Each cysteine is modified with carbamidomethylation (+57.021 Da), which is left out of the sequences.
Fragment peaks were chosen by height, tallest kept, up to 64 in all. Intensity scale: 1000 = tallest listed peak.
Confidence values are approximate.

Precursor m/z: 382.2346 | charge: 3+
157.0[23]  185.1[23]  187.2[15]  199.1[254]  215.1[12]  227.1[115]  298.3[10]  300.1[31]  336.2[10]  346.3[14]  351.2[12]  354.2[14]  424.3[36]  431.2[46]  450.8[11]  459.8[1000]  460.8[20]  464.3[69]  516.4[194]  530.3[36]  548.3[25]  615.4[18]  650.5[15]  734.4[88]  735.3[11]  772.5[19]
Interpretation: IIALGFVFHK [0.99]
Modified residues: none
Precursor error: +1.3 ppm
Intensity explained: 84%
Cleavages seen: 6 of 9
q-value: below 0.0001
Peak assignments:
  199.1 a2
  227.1 b2
  424.3 y7^2
  431.2 y3
  459.8 y8^2
  516.4 y9^2
  530.3 y4
  734.4 y6
  735.3 y6 13C

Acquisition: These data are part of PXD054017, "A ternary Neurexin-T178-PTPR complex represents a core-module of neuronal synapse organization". The study covers Mus musculus and Rattus norvegicus. Conditions of this sample: material: brain membrane fraction; treatment: affinity purification with anti-NRX1A; method: Orbitrap Elite, CID top10. Proteins were cut into peptides with trypsin. MS2 resolution: low (0.5 m/z tolerance).